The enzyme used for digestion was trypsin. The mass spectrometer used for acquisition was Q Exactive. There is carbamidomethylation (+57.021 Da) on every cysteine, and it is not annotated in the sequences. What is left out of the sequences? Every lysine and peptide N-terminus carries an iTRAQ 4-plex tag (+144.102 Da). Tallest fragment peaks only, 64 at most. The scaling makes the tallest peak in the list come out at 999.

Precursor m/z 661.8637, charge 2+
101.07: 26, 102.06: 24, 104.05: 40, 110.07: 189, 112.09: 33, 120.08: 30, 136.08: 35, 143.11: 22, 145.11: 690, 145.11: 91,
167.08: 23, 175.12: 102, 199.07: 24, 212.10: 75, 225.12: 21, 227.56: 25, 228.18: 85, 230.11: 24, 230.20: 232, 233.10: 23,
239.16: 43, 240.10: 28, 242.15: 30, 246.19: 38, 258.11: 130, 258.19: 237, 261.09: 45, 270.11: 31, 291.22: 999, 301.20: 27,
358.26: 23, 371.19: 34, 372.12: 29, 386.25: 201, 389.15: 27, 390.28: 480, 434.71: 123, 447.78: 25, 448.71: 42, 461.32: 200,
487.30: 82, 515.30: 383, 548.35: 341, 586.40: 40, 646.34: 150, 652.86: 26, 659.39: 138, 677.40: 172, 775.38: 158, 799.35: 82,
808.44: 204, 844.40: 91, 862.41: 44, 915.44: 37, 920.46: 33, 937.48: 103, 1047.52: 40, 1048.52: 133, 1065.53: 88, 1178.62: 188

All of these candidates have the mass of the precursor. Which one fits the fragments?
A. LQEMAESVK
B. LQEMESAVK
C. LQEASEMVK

B

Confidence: 99%
Ion assignments:
imm(Q)	101.07
imm(E)	102.06
imm(M)	104.05
tag ion	145.11
internal-QE-CO	230.11
a1	230.20
internal-EM-CO	233.10
internal-QE-H2O	240.10
internal-QE	258.11
b1	258.19
internal-EM	261.09
y1	291.22
a2	358.26
b2	386.25
internal-QEM	389.15
y2	390.28
y3	461.32
a3	487.30
b3	515.30
y4	548.35
b4	646.34
precursor-H2O^2	652.86
y5-H2O	659.39
y5	677.40
b5	775.38
y6	808.44
b6-H2O	844.40
b6	862.41
b7-H2O	915.44
y7	937.48
y8-H2O	1047.52
y8-NH3	1048.52
y8	1065.53